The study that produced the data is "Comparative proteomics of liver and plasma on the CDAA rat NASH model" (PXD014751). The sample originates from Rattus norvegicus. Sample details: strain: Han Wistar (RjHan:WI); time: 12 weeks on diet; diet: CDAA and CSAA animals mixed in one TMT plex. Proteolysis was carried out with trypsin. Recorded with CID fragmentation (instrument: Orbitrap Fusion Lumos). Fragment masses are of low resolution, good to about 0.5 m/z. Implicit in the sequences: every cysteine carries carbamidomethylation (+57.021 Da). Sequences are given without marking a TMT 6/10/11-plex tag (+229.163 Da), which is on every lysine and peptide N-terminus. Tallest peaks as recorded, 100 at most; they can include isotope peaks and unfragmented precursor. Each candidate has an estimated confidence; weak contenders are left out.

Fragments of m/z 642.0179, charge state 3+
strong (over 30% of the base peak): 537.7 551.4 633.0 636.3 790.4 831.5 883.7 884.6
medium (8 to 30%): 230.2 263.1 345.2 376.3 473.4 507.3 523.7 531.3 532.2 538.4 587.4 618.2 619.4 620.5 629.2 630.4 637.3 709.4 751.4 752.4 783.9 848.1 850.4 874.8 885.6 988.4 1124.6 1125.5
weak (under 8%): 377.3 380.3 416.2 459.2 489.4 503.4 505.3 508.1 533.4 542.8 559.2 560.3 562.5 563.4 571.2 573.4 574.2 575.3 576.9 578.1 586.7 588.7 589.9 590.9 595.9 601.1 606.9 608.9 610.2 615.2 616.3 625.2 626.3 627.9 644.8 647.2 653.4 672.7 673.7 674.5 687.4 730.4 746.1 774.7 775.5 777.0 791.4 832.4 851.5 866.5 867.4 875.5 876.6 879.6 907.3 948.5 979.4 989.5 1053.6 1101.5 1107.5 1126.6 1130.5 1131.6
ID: DGKWEVDEMK (near certain)
PTMs: only the fixed ones | Formula: C77[13C]12H141N16[15N]3O25S | Theoretical neutral mass: 1923.0380 Da | Share of listed intensity explained: 25% | Backbone bonds with an ion: 7 of 9 | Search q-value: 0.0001 | Source protein: Calnexin (Canx, P35565) | Taxon: Rattus norvegicus
Peak assignments: 376.3 = y1 | 507.3 = y2 | 751.4 = y4 | 850.4 = y5 | 979.4 = y6 | 790.4 = y9^2 | 345.2 = b1 | 473.4 = b4^2 | 537.7 = b5^2 | 587.4 = b6^2 | 644.8 = b7^2 | 709.4 = b8^2 | 377.3 = y1 13C | 508.1 = y2 13C | 752.4 = y4 13C | 851.5 = y5 13C